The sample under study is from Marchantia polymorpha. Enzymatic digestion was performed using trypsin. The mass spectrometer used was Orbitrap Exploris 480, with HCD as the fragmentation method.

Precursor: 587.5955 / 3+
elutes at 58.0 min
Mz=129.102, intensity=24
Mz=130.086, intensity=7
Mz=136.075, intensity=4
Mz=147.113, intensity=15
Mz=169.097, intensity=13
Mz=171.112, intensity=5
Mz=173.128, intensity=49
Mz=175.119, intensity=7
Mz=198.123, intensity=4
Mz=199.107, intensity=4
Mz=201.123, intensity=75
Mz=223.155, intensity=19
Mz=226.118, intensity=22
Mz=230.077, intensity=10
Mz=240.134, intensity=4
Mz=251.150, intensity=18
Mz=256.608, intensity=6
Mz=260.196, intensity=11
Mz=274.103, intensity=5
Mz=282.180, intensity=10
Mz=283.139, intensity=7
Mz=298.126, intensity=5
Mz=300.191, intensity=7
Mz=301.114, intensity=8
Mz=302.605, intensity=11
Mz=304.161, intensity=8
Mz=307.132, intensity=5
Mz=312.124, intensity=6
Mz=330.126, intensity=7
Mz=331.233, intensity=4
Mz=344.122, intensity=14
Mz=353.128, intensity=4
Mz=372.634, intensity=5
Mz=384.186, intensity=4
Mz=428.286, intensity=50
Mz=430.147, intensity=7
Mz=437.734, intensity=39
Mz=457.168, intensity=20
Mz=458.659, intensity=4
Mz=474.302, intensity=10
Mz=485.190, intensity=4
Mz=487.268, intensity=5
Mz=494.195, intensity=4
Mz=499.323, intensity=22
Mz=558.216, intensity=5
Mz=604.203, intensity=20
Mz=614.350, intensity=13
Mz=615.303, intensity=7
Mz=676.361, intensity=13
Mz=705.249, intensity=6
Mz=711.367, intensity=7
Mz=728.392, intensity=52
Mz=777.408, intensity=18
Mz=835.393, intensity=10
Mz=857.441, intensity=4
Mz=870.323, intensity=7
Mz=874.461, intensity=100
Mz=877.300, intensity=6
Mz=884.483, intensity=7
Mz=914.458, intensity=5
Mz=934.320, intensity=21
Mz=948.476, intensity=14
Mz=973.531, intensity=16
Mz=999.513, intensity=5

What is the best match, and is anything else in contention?
1. HIC(+45.99)GM(+15.99)TGDGVNDAPALK (prob. 99%)

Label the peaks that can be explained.
| m/z | ion |
|---|---|
| 147.113 | y1 |
| 260.196 | y2 |
| 331.233 | y3 |
| 428.286 | y4 |
| 499.323 | y5 |
| 614.350 | y6 |
| 728.392 | y7 |
| 884.483 | y9 |
| 999.513 | y10 |
| 251.150 | b2 |
| 457.168 | b4 |
| 604.203 | b5 |
| 302.605 | b5++ |
| 705.249 | b6 |
| 353.128 | b6++ |
| 877.300 | b8 |
| 934.320 | b9 |
| 129.102 | y1-H2O |
| 130.086 | y1-NH3 |
| 711.367 | y7-NH3 |
| 344.122 | b6-H2O++ |
| 372.634 | b7-H2O++ |
| 430.147 | b8-H2O++ |
| 870.323 | b9-CH4SO |
| 458.659 | b9-H2O++ |
| 223.155 | a2 |
| 230.077 | int. GDG |
| 240.134 | int. APA |
| 274.103 | int. TGD |
| 282.180 | int. PAL |
| 301.114 | int. NDA |

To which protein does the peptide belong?
Plasma membrane ATPase (AXG93_1731s1010, A0A176VW81), residues 751 to 767 (not unique: other genes encoding it, 23).

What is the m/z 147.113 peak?
What appears at m/z 147.113 is y1, namely the last residue (K), charge 1+.

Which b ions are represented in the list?
b2, b4, b5, b6, b8 and b9.

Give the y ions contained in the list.
y1, y2, y3, y4, y5, y6, y7, y9 and y10.